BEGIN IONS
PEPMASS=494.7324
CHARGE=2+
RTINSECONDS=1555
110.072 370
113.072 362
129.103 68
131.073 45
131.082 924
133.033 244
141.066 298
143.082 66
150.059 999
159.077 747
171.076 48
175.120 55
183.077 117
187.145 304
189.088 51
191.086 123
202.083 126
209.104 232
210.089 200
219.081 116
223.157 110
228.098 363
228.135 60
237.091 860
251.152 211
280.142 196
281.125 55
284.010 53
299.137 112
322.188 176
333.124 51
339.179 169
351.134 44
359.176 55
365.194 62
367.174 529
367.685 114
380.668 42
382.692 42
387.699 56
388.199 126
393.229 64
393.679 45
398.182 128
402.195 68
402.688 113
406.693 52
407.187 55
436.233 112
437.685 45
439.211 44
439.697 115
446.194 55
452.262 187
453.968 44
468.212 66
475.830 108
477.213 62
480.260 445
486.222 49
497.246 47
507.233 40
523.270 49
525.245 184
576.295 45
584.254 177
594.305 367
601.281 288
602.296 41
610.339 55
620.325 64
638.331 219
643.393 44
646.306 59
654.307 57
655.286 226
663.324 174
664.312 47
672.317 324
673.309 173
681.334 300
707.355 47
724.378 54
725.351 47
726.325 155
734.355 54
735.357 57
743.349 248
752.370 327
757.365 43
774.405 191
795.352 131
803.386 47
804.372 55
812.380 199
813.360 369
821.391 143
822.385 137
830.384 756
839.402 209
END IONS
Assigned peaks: y1 +M at 150.059, y2 +S at 237.091, y3 +N at 351.134, y5 +HL at 601.281, y6 +A at 672.317, y7 +A at 743.349, y8 +S at 830.384, b2 +GT at 159.077, b6 at 525.245, b7 +L at 638.331, b8 +N at 752.370, b9 +S at 839.402, y2-H2O at 219.081, y3-H2O at 333.124, y5-NH3 at 584.254, y6-H2O at 654.307, y6-NH3 at 655.286, y7-H2O at 725.351, y7-NH3 at 726.325, y8-H2O at 812.380, y8-NH3 at 813.360, y8-H2O(2+) at 406.693, y8-NH3(2+) at 407.187, b2-H2O at 141.066, b3-H2O at 228.098, b4-H2O at 299.137, b6-H2O at 507.233, b7-H2O at 620.325, b8-H2O at 734.355, b8-H2O(2+) at 367.685, b9-H2O at 821.391, b9-NH3 at 822.385, a2 at 131.082, a6 at 497.246, a8 at 724.378, prec-NH3(2+) at 486.222, internal-AA at 143.082, internal-TS-H2O at 171.076, internal-TS at 189.088, internal-NS at 202.083, internal-AH at 209.104, internal-HL-CO at 223.157, internal-LN at 228.135, internal-HL at 251.152, internal-AAH at 280.142, internal-AHL at 322.188, internal-HLN at 365.194, internal-SAAH at 367.174, internal-AAHL at 393.229, internal-AHLN at 436.233, H immonium at 110.072
Sequence: GTSAAHLNSM - confident
Mods: none | Theoretical neutral mass: 987.4444 Da | Error: +5.9 ppm | Bond coverage: 8 of 9 | Protein's organism: Homo sapiens | Precursor neutral mass: 987.450 Da

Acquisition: The specimen is from Homo sapiens. Spectra were acquired by HCD fragmentation.